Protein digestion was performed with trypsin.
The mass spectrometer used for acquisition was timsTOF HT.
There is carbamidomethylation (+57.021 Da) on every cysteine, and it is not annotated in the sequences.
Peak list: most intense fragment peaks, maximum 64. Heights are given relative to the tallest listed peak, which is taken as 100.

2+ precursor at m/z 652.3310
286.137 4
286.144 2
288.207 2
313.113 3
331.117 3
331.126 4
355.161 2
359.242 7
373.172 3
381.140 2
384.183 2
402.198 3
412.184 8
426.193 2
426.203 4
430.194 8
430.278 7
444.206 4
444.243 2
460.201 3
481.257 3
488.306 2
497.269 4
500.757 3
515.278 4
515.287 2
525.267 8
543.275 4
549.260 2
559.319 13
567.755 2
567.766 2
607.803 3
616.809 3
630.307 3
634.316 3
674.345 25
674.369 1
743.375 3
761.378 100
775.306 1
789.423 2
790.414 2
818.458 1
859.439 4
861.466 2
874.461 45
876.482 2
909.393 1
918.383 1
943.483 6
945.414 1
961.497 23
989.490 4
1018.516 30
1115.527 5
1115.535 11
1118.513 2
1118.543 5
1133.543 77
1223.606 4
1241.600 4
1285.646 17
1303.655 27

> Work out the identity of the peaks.
286.137,b_3
288.207,y_2
359.242,y_3
373.172,internal DGSL
402.198,a_5
412.184,b_5-H2O
430.194,b_5
430.278,y_4
481.257,y_9++
500.757,y_10-H2O++
515.278,a_6
525.267,b_6-H2O
543.275,b_6
559.319,y_5
607.803,y_12-H2O++
616.809,y_12++
630.307,b_7
674.345,y_6
743.375,y_7-H2O
761.378,y_7
874.461,y_8
943.483,y_9-H2O
945.414,b_10
961.497,y_9
1018.516,y_10
1115.535,y_11-H2O
1133.543,y_11
1303.655,parent

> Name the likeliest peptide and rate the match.
AVDGSLSDEAALR [99%]

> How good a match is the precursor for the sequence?
That is an error of +4.5 ppm, since the calculated m/z is 652.3281.

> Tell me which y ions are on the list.
y2, y3, y4, y5, y6, y7, y8, y9, y10, y11 and y12.

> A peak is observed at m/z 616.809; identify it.
Identity of m/z 616.809: y_12++ - the last 12 residues (VDGSLSDEAALR), charge 2+.